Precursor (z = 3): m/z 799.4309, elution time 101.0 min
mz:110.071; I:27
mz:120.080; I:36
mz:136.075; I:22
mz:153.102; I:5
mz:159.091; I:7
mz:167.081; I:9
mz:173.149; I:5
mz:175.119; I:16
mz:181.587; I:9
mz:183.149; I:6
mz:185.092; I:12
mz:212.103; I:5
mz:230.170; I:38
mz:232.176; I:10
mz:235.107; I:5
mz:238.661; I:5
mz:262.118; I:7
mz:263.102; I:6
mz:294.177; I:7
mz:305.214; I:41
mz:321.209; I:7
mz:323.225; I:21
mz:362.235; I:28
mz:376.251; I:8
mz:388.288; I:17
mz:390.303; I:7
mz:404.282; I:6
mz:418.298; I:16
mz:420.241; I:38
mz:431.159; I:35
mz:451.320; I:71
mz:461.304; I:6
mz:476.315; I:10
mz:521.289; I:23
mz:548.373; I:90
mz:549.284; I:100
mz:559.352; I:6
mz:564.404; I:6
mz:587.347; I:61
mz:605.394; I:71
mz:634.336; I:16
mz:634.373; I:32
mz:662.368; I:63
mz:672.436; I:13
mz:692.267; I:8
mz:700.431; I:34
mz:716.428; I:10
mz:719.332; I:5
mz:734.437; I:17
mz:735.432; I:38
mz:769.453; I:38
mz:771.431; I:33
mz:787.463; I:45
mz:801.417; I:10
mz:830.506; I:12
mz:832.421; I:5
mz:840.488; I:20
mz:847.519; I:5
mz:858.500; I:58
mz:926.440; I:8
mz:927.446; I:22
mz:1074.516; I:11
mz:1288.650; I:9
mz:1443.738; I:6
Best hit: [TMTpro]-GPQISAPSMDFNLEGPK[TMTpro] (99%)
Chemical formula: C94[13C]14H172N22[15N]4O32S
Intensity explained: 53%
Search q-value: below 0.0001
Protein: AHNAK nucleoprotein (Ahnak, E9Q616)
Residues: 5224-5240
Organism: Mus musculus
Precursor neutral mass: 2395.271 Da
Assignments: 451.320 y1, 548.373 y2, 605.394 y3, 734.437 y4, 847.519 y5, 362.235 b1, 587.347 b3, 700.431 b4, 787.463 b5, 858.500 b6, 1288.650 b10, 716.428 y4-H2O, 769.453 b5-H2O, 840.488 b6-H2O, 559.352 a3, 672.436 a4, 830.506 a6, 167.081 internal PS-H2O, 185.092 internal PS, 235.107 internal DF-CO, 262.118 internal FN, 263.102 internal DF, 431.159 internal PSMD, 692.267 internal PSMDFN, 120.080 F immonium, 305.214 whole tag

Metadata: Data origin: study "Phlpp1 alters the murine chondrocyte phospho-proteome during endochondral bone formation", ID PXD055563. Biological source: Mus musculus. The sample: material: chondrocytes; extract: total protein (unenriched); fraction: 05. Proteins were proteolysed with trypsin. Source instrument: Orbitrap Fusion Lumos.